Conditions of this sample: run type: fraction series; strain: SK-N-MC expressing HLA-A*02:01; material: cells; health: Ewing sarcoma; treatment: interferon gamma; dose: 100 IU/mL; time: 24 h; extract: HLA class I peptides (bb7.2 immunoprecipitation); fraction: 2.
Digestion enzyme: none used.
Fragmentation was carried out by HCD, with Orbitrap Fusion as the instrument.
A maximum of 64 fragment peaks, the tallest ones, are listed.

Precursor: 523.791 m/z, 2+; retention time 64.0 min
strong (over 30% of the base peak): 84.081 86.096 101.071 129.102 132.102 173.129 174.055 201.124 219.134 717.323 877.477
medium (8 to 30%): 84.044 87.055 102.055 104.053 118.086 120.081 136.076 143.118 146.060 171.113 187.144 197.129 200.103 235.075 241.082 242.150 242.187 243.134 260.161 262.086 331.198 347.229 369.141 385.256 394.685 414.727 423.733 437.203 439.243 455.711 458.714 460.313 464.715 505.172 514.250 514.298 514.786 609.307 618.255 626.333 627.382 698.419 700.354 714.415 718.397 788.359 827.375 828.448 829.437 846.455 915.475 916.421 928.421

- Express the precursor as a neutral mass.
  The calculation (m/z − 1.00728) × 2 returns 1045.567 Da.

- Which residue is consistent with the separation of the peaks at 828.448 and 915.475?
  The step is 87.027; serine (S) has residue mass 87.032 and matches it.

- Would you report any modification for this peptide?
  No modifications to list.

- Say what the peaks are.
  {"y1": 132.10, "y2": 219.13, "y3": 347.23, "y4": 460.31, "y6": 718.40, "y7": 846.46, "y7++": 423.73, "b2": 201.12, "b6": 700.35, "b7": 828.45, "b7++": 414.73, "b8": 915.48, "y7-NH3": 829.44, "a2": 173.13, "precursor-H2O++": 514.79, "imm(E-H2O)": 84.04, "imm(K-NH3)": 84.08, "imm(L/I)": 86.10, "imm(Q)": 101.07, "imm(E)": 102.06}

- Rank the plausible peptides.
  SLQEELKSI (confidence 0.99)
Likely interfering peptide: NM[Oxidation]NEIVAQI/2 at m/z 524.26, with y2 260.16, b2 262.09, y3 331.20, b4 505.17, b5 618.26, b6 717.32, b7 788.36, b8 916.42